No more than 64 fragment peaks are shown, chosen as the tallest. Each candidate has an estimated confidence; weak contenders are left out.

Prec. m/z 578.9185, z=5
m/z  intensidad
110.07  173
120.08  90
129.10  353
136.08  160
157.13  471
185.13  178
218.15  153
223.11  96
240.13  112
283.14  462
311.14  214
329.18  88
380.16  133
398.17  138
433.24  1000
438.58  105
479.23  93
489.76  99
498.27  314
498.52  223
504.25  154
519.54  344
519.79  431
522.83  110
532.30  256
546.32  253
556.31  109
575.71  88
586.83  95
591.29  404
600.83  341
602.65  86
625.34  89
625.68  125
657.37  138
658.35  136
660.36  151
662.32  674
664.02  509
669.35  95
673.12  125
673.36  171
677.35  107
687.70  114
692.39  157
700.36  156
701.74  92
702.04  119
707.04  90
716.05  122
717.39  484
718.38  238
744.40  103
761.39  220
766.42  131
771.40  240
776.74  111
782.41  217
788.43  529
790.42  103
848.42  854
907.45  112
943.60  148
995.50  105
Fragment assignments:
y2	218.15
y4	433.24
y5	546.32
y6	660.36
y7	717.39
y8	788.43
b2	185.13
b10 2+	532.30
b11 2+	600.83
b12 2+	657.37
b12 3+	438.58
b14 2+	766.42
b17 3+	625.68
b18 3+	664.02
b21 3+	744.40
b22 3+	782.41
y1-H2O	129.10
y3-NH3	329.18
y7-NH3	700.36
y8-NH3	771.40
a2	157.13
imm. H	110.07
imm. F	120.08
Shortlist:
1. AIEKKGEGIHHIAFKTNDIAGNISQAK [0.99]
Mods: none
Molecular formula: C127H208N38O39
Calculated mass: 2889.5461 Da
Precursor error: +3.5 ppm
Share of listed intensity explained: 44%
Backbone bonds with an ion: 13 of 26
Protein: Methylmalonyl-CoA epimerase (Amuc_0200, B2UM95)
Location: 68-94
Organism: Akkermansia muciniphila
Observed mass: 2889.556 Da
Order not fixed by the main ion series: A1-I2, E3-H10, A13-F14, K15-N17, S24-Q25, A26-K27
Another precursor seems to contribute: YFSVASGGGTGR [z=2] - b2 311.14, y6 504.25, y7 591.29, y8 662.32, y9 761.39, y10 848.42

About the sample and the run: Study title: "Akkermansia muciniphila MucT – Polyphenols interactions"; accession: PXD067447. The specimen is from Akkermansia muciniphila ATCC BAA-835. The protein sample was treated with trypsin for digestion. Precursors were fragmented using HCD; instrument: Orbitrap Exploris 480.